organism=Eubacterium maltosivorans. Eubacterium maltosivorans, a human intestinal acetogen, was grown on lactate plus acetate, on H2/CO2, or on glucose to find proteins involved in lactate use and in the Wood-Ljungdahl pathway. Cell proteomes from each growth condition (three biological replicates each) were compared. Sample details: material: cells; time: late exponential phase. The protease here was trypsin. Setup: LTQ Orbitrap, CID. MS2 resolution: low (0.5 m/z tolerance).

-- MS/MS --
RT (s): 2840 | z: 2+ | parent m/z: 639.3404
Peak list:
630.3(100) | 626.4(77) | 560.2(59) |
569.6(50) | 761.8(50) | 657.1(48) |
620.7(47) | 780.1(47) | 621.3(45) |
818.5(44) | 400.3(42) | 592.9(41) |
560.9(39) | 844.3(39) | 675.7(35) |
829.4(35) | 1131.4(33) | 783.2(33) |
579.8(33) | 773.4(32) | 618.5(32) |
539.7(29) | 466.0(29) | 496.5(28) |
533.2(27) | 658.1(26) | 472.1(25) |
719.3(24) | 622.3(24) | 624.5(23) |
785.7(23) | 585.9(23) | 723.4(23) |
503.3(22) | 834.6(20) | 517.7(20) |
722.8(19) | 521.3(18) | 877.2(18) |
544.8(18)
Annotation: 400.3 (y4+) | 618.5 (y6+ +MS) | 719.3 (y7+ +T) | 877.2 (y9+ +AS) | 472.1 (b5+) | 1131.4 (b12+) | 773.4 (b8-H2O+) | 630.3 (p-H2O++)
Peptide candidates:
  SVTIASTMSPGVK (0.99)
Mods: none
Molecular formula: C54H96N14O19S
Intensity explained: 22%
Protein: Large ribosomal subunit protein uL1 (rplA, A0A4P9CC81)
Position in protein: 211-223
Protein's organism: Eubacterium maltosivorans
Observed mass: 1276.666 Da